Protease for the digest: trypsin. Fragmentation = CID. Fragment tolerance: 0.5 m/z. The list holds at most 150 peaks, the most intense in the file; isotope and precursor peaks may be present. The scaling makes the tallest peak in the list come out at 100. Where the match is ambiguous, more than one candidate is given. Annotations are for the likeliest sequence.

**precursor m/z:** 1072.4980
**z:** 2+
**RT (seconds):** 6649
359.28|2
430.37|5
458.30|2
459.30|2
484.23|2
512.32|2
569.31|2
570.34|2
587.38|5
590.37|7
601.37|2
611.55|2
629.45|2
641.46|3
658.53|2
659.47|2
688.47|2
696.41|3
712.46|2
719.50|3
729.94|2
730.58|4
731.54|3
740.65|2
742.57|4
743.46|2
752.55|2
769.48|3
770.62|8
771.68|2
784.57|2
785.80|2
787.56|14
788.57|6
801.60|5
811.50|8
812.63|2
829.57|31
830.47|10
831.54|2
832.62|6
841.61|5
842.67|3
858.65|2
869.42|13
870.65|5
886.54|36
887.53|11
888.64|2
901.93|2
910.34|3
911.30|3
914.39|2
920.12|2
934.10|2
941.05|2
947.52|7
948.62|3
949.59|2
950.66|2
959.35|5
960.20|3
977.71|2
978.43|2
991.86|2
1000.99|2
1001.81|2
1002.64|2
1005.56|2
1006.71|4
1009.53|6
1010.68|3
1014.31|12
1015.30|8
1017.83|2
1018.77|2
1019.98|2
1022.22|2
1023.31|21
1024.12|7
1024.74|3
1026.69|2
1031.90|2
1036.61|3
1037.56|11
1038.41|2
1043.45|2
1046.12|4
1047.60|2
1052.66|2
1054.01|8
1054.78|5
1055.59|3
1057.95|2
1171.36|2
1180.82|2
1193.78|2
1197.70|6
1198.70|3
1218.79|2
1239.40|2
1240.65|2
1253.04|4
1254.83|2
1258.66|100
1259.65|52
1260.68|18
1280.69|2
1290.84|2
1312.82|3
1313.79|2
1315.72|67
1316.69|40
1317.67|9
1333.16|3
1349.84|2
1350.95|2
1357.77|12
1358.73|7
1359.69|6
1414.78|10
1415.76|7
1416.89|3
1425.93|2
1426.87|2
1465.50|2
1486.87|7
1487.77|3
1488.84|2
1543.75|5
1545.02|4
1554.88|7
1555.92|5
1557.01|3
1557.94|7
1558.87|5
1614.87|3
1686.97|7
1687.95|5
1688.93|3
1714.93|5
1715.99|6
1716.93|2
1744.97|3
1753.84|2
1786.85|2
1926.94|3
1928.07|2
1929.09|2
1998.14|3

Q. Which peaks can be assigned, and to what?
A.
590.37  y5
719.50  y6
832.62  y7
947.52  y8
1258.66  y11
1357.77  y12
1486.87  y13
1557.94  y14
587.38  b5
658.53  b6
787.56  b7
886.54  b8
1197.70  b11
1312.82  b12
1425.93  b13
1554.88  b14
1714.93  b15
1926.94  b17
1998.14  b18
770.62  y14-H2O++
769.48  b7-H2O
869.42  b8-NH3
788.57  b7 iso1
887.53  b8 iso1
948.62  y8 iso1
1198.70  b11 iso1
1259.65  y11 iso1
1313.79  b12 iso1
1358.73  y12 iso1
1426.87  b13 iso1
1487.77  y13 iso1
1555.92  b14 iso1
1558.87  y14 iso1
1715.99  b15 iso1
1928.07  b17 iso1

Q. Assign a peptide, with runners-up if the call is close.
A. [Carbamidomethyl]-GPFVEAEVPDVDLEC[Carbamidomethyl]PDAK
ID confidence: probable, 85%
Competing matches: -

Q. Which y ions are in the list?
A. y5, y6, y7, y8, y11, y12, y13 and y14.

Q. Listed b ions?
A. b5, b6, b7, b8, b11, b12, b13, b14, b15, b17 and b18.

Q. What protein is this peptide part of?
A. Neuroblast differentiation-associated protein AHNAK (AHNAK, Q09666), residues 1819 to 1837.